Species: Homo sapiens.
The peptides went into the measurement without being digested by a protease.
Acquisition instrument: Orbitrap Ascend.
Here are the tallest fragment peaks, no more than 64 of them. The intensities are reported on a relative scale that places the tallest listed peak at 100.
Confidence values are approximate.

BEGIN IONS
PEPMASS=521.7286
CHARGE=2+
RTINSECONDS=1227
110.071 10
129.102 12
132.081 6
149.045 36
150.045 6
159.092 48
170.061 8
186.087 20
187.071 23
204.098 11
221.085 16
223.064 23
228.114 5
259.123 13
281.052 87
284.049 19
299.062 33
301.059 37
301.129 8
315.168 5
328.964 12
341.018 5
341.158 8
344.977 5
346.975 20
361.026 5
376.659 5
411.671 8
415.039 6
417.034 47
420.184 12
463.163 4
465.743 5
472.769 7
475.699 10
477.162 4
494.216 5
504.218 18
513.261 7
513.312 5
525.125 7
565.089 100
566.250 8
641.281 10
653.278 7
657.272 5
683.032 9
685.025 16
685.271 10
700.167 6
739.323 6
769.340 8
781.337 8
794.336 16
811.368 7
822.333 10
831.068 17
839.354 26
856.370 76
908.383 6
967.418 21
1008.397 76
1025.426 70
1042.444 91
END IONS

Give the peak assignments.
Imm-H at 110.071, Imm-W at 159.092, y2-H2O at 186.087, y2-NH3 at 187.071, y2 at 204.098, y3 at 341.158, y6-NH3++ at 376.659, b6-NH3++ at 411.671, b6++ at 420.184, b7-NH3++ at 475.699, y4 at 504.218, internal QHYH at 566.250, y5 at 641.281, b5-NH3 at 685.271, y6 at 769.340, a6 at 811.368, b6-NH3 at 822.333, b6 at 839.354, y7 at 856.370, b7 at 967.418, p at 1042.444

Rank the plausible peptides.
WSQHYHQG
Probability correct: 99%

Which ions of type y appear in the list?
y2, y3, y4, y5, y6 and y7.